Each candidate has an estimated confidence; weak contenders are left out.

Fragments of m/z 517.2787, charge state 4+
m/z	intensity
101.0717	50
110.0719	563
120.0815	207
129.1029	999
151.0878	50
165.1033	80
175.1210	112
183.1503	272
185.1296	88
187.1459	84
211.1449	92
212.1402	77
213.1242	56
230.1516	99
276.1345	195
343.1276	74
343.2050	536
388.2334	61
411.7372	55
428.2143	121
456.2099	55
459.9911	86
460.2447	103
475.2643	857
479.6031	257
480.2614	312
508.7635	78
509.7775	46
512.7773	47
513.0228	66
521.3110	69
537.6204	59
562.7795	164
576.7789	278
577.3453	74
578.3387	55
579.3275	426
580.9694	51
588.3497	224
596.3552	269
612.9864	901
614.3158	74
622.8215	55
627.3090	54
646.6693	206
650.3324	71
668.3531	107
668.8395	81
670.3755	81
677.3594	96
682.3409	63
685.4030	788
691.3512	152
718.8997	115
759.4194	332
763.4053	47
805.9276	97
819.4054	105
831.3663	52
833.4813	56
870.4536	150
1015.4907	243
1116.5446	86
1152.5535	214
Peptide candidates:
#1 KTPEGEFRDIAHPISAAAR	0.99
Modified residues: none
Precursor error: +7.4 ppm
Matched intensity: 52%
Cleavages seen: 10 of 18
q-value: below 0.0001
Protein match: Putative septation protein SpoVG (spoVG, A0A8S0X393)
Protein positions: 51-69
Observed mass: 2065.086 Da
Labelled peaks: 612.9864 = y17³⁺; 475.2643 = y5; 685.4030 = y7; 110.0719 = immonium H; 343.2050 = y7²⁺; 183.1503 = internal PI-CO; 588.3497 = y6; 120.0815 = immonium F; 646.6693 = y18³⁺; 691.3512 = b12²⁺; 870.4536 = y16²⁺; 175.1210 = y1; 460.2447 = y17⁴⁺ isotope; 230.1516 = b2; 805.9276 = y15²⁺; 211.1449 = internal PI; 185.1296 = internal IA; 459.9911 = y17⁴⁺; 212.1402 = b2-H2O; 513.0228 = p-NH3⁴⁺; 682.3409 = b12-H2O²⁺; 388.2334 = y4; 537.6204 = y15³⁺; 213.1242 = b2-NH3; 411.7372 = y8²⁺; 622.8215 = b11²⁺; 512.7773 = p-H2O⁴⁺

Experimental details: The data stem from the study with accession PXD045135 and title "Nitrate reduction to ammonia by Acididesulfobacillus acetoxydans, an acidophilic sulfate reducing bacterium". The sample derives from Acididesulfobacillus acetoxydans. Sample conditions: strain: DSM 29876; material: cells; medium: anoxic basal medium with glycerol and yeast extract; time: mid-exponential phase; treatment: nitrate as electron acceptor (20 mM nitrate). Digestion enzyme: trypsin. Tandem mass spectra were obtained on Orbitrap Exploris 480 by means of HCD fragmentation.